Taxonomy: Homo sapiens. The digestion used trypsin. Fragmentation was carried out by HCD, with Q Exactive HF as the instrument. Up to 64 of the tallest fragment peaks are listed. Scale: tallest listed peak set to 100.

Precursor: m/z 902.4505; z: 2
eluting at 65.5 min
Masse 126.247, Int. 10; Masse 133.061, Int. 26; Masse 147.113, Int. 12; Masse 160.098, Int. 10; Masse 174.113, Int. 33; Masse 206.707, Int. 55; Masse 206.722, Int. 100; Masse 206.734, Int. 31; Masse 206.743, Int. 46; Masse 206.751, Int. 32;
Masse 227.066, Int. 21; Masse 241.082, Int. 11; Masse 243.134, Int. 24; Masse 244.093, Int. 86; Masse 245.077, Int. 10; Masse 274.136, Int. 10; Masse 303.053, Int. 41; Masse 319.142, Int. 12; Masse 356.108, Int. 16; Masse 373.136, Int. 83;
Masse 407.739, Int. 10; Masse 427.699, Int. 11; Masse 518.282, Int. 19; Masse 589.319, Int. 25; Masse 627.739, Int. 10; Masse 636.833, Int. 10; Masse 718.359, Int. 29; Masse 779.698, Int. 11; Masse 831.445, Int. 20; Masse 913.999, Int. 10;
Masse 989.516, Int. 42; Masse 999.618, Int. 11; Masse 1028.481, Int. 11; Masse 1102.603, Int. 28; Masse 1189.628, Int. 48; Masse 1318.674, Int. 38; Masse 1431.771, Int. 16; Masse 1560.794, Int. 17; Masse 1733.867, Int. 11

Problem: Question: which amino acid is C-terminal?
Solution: The residue is lysine (K).

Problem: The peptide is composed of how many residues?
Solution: 16 residues long.

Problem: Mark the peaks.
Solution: 244.093 b2; 373.136 b3; 1189.628 y11; 989.516 y9; 1318.674 y12; 718.359 y6; 1102.603 y10; 589.319 y5; 243.134 int EL; 227.066 b2-NH3; 831.445 y7; 518.282 y4; 1560.794 y14; 356.108 b3-NH3; 1431.771 y13; 147.113 y1

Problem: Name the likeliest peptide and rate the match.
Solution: DQELESLSAIEAELEK (secure)

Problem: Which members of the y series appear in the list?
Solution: y1, y4, y5, y6, y7, y9, y10, y11, y12, y13 and y14.